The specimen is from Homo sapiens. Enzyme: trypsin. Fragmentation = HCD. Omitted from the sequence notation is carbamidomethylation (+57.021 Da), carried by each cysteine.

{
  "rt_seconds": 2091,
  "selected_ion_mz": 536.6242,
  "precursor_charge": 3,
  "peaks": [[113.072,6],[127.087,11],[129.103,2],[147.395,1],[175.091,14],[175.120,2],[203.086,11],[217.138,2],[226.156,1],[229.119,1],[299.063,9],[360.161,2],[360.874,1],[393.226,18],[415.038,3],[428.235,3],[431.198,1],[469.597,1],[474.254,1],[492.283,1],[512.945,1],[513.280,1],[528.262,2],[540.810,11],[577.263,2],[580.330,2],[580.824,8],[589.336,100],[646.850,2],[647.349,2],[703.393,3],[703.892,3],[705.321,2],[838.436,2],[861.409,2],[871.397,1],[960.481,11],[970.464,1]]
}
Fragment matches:
* 175.120 = y1
* 428.235 = y7++
* 492.283 = y8++
* 540.810 = y9++
* 589.336 = y10++
* 646.850 = y11++
* 703.393 = y12++
* 512.945 = y13+++
* 203.086 = b2
* 431.198 = b4
* 838.436 = y7-NH3
* 580.330 = y10-H2O++
* 580.824 = y10-NH3++
* 175.091 = a2
* 226.156 = int PK
* 229.119 = int LD
* 360.161 = int MLD
* 513.280 = y13+++ isotope
* 647.349 = y11++ isotope
* 703.892 = y12++ isotope
Likeliest peptide: AMLDPPKPSRGPWR
Certainty: high
Alternatives: none in contention
Theoretical neutral mass: 1606.8402 Da; Precursor mass error: +6.6 ppm; Cleavages seen: 8 of 13; Species: Homo sapiens; Observed mass: 1606.851 Da; Stretches of unproven order: P8-W13